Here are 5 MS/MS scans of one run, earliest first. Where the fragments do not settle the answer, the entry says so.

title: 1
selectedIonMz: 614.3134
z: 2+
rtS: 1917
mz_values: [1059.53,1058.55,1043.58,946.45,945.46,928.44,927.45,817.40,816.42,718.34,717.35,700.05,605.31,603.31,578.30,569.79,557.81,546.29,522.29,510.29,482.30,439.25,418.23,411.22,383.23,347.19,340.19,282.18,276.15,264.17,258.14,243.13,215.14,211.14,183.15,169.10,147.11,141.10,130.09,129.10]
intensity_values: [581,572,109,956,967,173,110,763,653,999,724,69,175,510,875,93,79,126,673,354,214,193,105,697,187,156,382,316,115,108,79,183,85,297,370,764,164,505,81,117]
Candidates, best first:
1. APIEVN(deam)GGAAAEK (confidence 95%)
Annotated peaks: {"y8+": 718.34, "y10+": 946.45, "b2+": 169.10, "y9+": 817.40, "b4+": 411.22, "y11+": 1059.53, "y7+": 603.31, "a2+": 141.10, "internal PIE": 340.19, "internal PI-CO": 183.15, "b5+": 510.29, "b3+": 282.18, "internal PI": 211.14, "a5+": 482.30, "internal PIEV": 439.25, "a4+": 383.23, "internal IE": 243.13, "precursor-H2O++": 605.31, "y10-H2O+": 928.44, "y1+": 147.11, "y3+": 347.19, "y6+": 546.29, "y1-H2O+": 129.10, "y2+": 276.15, "b3-H2O+": 264.17, "y4+": 418.23, "y12-H2O++": 569.79, "internal IE-CO": 215.14, "y1-NH3+": 130.09, "y2-H2O+": 258.14}

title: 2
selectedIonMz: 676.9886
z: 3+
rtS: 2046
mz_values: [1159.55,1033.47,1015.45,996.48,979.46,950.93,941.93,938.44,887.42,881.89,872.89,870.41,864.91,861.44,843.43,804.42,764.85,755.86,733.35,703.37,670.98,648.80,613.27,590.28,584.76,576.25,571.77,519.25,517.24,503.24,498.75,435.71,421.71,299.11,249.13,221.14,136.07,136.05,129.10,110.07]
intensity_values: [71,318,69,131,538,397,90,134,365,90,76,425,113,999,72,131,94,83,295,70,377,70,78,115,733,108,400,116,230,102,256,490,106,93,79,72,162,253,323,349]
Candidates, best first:
1. KGDTVT(-h2o)MHYH(ox)GTLASNGNK (confidence 55%)
2. KGDTVT(-h2o)M(ox)HYHGTLASNGNK (confidence 25%)
3. KGDTVT(-h2o)MH(ox)YHGTLASNGNK (confidence 5%)
Annotated peaks (first sequence): {"y9+": 861.44, "b10++": 584.76, "y18++": 950.93, "precursor-H2O+++": 670.98, "imm. H": 110.07, "y1-H2O+": 129.10, "y10-H2O++": 498.75, "imm. Y": 136.07, "y10-H2O+": 996.48, "y8+": 804.42, "y5+": 519.25, "y6+": 590.28, "y16++": 864.91, "b10-NH3++": 576.25, "y14++": 764.85, "b18++": 941.93, "b14++": 755.86, "b11++": 613.27, "y9-H2O+": 843.43, "y11-H2O+": 1159.55, "y7+": 703.37, "y12-H2O++": 648.80}

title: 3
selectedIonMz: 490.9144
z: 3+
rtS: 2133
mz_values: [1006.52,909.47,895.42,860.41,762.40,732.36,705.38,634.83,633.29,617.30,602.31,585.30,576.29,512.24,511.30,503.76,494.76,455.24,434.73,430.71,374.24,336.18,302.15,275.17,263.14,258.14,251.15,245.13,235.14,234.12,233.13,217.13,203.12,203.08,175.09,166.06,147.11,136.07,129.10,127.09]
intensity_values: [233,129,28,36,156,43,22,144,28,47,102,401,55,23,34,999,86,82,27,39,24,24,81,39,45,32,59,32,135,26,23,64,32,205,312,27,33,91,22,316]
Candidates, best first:
1. AMVYPFGGHHVQK (confidence 99%)
Annotated peaks: {"y9++": 503.76, "y10++": 585.30, "a2+": 175.09, "y9+": 1006.52, "b2+": 203.08, "y7+": 762.40, "y11++": 634.83, "internal VY-CO": 235.14, "y8+": 909.47, "imm. Y": 136.07, "y8++": 455.24, "b3+": 302.15, "internal PF-CO": 217.13, "internal VY": 263.14, "y2+": 275.17, "y4+": 511.30, "y1+": 147.11, "y2-NH3+": 258.14, "internal PF": 245.13, "internal PFGGHH": 633.29, "y3+": 374.24, "y1-H2O+": 129.10, "y6+": 705.38}

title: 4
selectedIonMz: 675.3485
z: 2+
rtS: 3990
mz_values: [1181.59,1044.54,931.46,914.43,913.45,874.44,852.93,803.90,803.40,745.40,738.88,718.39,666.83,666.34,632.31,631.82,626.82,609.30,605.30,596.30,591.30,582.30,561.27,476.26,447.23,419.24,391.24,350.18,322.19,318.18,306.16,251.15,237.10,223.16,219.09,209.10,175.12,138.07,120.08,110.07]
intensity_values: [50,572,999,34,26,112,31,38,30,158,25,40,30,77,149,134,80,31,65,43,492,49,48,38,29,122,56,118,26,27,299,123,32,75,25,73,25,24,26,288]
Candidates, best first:
1. PAHLGEIANANSR (confidence 99%)
Annotated peaks: {"y9+": 931.46, "y10+": 1044.54, "y11++": 591.30, "b3+": 306.16, "imm. H": 110.07, "y7+": 745.40, "y6+": 632.31, "internal HL": 251.15, "b4+": 419.24, "y8+": 874.44, "y12++": 626.82, "precursor-H2O++": 666.34, "internal HL-CO": 223.16, "internal AH": 209.10, "b6+": 605.30, "a4+": 391.24, "y11+": 1181.59, "y11-H2O++": 582.30, "y5+": 561.27, "b7+": 718.39, "b5+": 476.26, "y9-NH3+": 914.43, "precursor-NH3++": 666.83, "y4+": 447.23, "internal AHL": 322.19, "y9-H2O+": 913.45, "y1+": 175.12}

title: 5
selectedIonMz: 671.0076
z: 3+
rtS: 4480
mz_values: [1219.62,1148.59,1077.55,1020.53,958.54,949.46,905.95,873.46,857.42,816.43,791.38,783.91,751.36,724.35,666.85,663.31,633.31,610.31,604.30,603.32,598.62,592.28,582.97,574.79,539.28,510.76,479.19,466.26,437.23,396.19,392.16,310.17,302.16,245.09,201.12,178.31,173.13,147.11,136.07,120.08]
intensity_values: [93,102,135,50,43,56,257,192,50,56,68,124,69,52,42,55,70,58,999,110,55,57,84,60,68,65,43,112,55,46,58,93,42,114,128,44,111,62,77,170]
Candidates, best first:
1. ISPM(ox)FSIAAGFGNVHGVYK (confidence 98%)
Annotated peaks: {"y17+++": 604.30, "y17++": 905.95, "y8+": 873.46, "imm. F": 120.08, "y10+": 1077.55, "b2+": 201.12, "y15++": 783.91, "internal PM(ox)": 245.09, "y4+": 466.26, "a2+": 173.13, "y5+": 603.32, "y11+": 1148.59, "y12+": 1219.62, "y2+": 310.17, "imm. Y": 136.07, "y18+++": 633.31, "y10++": 539.28, "y9++": 510.76, "y1+": 147.11, "y11++": 574.79, "internal PM(ox)F": 392.16, "y12++": 610.31, "b5+": 592.28, "y18++": 949.46, "y7+": 816.43, "internal PM(ox)FSIA": 663.31, "y8++": 437.23, "y9+": 1020.53, "y16++": 857.42, "internal SPM(ox)F": 479.19, "y13++": 666.85, "y5++": 302.16}

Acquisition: The study covers Yarrowia lipolytica and Rhodotorula toruloides. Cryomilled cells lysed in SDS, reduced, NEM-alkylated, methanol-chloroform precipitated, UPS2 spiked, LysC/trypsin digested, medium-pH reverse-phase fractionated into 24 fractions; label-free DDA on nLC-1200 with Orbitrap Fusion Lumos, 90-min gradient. Sample details: strain: IFO0880; material: cells; method: label-free data-dependent acquisition, Orbitrap Fusion Lumos. The peptides result from digestion with trypsin. The fragments were produced by HCD.